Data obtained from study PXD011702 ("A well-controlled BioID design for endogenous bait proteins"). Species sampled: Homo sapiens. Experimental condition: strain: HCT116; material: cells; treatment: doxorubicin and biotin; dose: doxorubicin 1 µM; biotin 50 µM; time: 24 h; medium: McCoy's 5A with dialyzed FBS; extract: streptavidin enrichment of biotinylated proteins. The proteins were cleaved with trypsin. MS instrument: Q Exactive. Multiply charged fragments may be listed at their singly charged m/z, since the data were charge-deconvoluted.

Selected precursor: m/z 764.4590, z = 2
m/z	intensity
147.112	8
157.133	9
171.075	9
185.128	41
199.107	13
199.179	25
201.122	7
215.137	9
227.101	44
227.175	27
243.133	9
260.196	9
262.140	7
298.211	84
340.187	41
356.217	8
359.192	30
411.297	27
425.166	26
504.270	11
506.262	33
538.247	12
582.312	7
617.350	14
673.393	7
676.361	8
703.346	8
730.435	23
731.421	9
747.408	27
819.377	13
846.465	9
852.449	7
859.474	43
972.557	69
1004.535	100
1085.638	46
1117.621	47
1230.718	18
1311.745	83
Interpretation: ALLLLGTVAGIFPDK
Reliability: 0.99
Modified residues: none; Error: -2.5 ppm; Explained intensity: 49%; Protein match: HEAT repeat-containing protein 1 (HEATR1, Q9H583); Protein positions: 1304-1318; Organism: Homo sapiens
Ions assigned: 147.11 is y1, 157.13 is a2, 185.13 is b2, 199.18 is LL-CO internal, 201.12 is TV internal, 227.18 is LL internal, 262.14 is y2, 298.21 is b3, 359.19 is y3, 411.30 is b4, 506.26 is y4, 676.36 is y6, 747.41 is y7, 846.47 is y8, 1004.54 is y10, 1117.62 is y11, 1230.72 is y12